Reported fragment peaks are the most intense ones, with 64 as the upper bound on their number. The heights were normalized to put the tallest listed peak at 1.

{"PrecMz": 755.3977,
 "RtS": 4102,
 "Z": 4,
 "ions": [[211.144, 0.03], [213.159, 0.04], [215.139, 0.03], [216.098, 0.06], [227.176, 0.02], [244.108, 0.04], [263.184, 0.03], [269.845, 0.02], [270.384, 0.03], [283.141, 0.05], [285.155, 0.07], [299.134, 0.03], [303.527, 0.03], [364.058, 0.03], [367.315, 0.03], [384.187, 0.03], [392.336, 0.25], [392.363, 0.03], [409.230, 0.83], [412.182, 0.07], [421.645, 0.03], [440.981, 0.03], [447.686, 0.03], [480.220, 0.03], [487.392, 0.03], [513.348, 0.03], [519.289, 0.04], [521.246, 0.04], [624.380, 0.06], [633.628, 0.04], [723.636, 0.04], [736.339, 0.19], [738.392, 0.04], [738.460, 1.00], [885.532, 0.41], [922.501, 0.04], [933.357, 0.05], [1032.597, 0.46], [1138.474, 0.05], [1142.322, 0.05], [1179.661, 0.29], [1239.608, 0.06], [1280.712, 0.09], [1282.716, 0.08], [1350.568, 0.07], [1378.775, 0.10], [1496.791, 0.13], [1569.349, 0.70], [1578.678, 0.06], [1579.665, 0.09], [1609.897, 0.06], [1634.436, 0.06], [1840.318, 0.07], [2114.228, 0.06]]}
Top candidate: GVQPANEPIGHFYLSQTFFFPQIRPK
Estimated probability: 0.90
Modified residues: none
Elemental formula: C144H208N36O36
Calculated mass: 3017.5552 Da
Observed mass: 3017.562 Da
Labelled peaks: y6+ 738.460, y8+ 1032.597, y7+ 885.532, y9+ 1179.661, y10+ 1280.712, b3+ 285.155, int PANE 412.182, y5-NH3+ 624.380, int PAN 283.141, y4+ 513.348

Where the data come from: Source organism: Schistosoma mansoni. Conditions of this sample: material: esophageal fragment; time: adult, 45 days after mouse infection. Protein digestion was performed with trypsin.